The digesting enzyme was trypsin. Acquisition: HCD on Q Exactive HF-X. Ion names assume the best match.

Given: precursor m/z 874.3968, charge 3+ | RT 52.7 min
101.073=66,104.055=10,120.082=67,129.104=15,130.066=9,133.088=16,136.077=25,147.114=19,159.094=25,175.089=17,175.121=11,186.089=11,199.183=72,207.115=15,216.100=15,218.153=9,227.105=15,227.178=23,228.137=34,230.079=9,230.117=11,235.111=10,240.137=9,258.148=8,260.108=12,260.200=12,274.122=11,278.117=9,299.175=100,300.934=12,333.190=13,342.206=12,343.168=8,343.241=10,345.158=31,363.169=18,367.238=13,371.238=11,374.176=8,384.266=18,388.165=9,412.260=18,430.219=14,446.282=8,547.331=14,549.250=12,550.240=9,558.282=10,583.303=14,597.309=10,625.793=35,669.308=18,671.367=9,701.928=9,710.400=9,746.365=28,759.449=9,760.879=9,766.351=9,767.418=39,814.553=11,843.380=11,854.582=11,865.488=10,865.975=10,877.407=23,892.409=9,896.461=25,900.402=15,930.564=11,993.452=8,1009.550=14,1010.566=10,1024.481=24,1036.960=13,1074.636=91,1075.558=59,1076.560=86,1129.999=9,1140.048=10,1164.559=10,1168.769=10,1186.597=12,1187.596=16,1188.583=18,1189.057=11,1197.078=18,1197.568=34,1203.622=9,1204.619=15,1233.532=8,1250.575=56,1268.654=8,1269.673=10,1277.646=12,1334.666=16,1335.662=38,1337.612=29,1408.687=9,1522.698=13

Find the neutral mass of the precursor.
2620.169 Da, which is the difference m/z − 1.00728 multiplied by 3.

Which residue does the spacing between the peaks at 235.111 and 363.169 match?
The step is 128.058; glutamine (Q) has residue mass 128.059 and matches it.

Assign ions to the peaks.
immonium Q = 101.073; immonium M = 104.055; immonium F = 120.082; y1-H2O = 129.104; immonium Y = 136.077; y1 = 147.114; immonium W = 159.094; a2 = 207.115; y2 = 218.153; b2 = 235.111; b3-H2O = 345.158; b3 = 363.169; int PEF = 374.176; int SWN = 388.165; b4 = 549.250; y5 = 583.303; y10^2 = 625.793; y11^2 = 669.308; y6 = 746.365; y14^2 = 843.380; y7 = 877.407; y15^2 = 900.402; y16^2 = 993.452; y8 = 1024.481; y17^2 = 1036.960; y18^2 = 1129.999; y10-NH3 = 1233.532; y10 = 1250.575; y11 = 1337.612; y13 = 1522.698

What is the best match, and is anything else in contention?
FSQWSWNYGQSPEFMYNNHAK
Assignment confidence: near certain, 99%
Competing matches: none in contention

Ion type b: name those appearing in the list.
b2, b3 and b4.

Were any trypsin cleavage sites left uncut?
The peptide contains none.